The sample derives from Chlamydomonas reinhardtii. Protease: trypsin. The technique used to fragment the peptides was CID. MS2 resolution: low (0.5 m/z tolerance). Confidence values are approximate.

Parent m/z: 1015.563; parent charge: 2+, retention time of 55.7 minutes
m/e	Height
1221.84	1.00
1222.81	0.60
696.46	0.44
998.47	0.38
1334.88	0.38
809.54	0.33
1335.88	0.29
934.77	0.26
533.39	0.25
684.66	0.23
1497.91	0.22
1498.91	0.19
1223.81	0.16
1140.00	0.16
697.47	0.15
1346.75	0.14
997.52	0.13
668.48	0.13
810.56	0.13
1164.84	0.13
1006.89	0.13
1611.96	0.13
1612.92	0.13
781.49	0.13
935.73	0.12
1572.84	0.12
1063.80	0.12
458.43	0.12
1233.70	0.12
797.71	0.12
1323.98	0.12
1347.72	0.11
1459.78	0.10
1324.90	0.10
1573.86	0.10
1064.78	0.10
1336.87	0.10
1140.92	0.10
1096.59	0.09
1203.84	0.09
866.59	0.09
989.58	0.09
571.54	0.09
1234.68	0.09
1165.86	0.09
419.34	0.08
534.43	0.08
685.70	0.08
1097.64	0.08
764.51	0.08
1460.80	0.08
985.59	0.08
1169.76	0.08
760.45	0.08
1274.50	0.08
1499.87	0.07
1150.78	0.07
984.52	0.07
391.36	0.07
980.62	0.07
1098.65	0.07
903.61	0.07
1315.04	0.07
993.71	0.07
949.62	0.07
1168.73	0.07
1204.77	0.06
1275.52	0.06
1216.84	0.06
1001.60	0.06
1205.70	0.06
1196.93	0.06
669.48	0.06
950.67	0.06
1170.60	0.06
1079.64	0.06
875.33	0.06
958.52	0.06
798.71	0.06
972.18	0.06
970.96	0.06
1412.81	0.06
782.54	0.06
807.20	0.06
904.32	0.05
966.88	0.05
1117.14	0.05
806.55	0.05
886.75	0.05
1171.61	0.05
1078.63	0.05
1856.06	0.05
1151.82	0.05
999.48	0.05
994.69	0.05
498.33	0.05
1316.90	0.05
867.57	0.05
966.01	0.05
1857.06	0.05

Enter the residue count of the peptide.
18 amino acid residues.

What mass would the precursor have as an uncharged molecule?
Neutral mass: 2029.111 Da; formula: (m/z − 1.00728) × 2.

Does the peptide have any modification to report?
Yes, it carries cyclisation to pyroglutamate on the N-terminus.

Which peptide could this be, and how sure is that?
(pyro)-QLGHNYIGTEHILLGLLR [99%]

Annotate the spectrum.
391.36 -> a4, 419.34 -> b4, 458.43 -> y4, 533.39 -> b5, 534.43 -> b5 M+1, 571.54 -> y5, 668.48 -> a6, 684.66 -> y6, 685.70 -> y6 M+1, 696.46 -> b6, 697.47 -> b6 M+1, 781.49 -> a7, 797.71 -> y7, 798.71 -> y7 M+1, 809.54 -> b7, 810.56 -> b7 M+1, 866.59 -> b8, 867.57 -> b8 M+1, 875.33 -> y15++, 903.61 -> y16++, 934.77 -> y8, 935.73 -> y8 M+1, 949.62 -> b9-H2O, 1006.89 -> parent-H2O++, 1063.80 -> y9, 1064.78 -> y9 M+1, 1078.63 -> b10-H2O, 1079.64 -> b10-NH3, 1096.59 -> b10, 1097.64 -> b10 M+1, 1164.84 -> y10, 1165.86 -> y10 M+1, 1203.84 -> y11-H2O, 1221.84 -> y11, 1222.81 -> y11 M+1, 1233.70 -> b11, 1234.68 -> b11 M+1, 1316.90 -> y12-H2O, 1334.88 -> y12, 1335.88 -> y12 M+1, 1346.75 -> b12, 1347.72 -> b12 M+1, 1459.78 -> b13, 1460.80 -> b13 M+1, 1497.91 -> y13, 1498.91 -> y13 M+1, 1572.84 -> b14, 1573.86 -> b14 M+1, 1611.96 -> y14 or b15-H2O, 1856.06 -> b17, 1857.06 -> b17 M+1

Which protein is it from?
Clp R domain-containing protein (CHLRE_43g760497v5, A0A2K3CMT5), residues 170 to 187.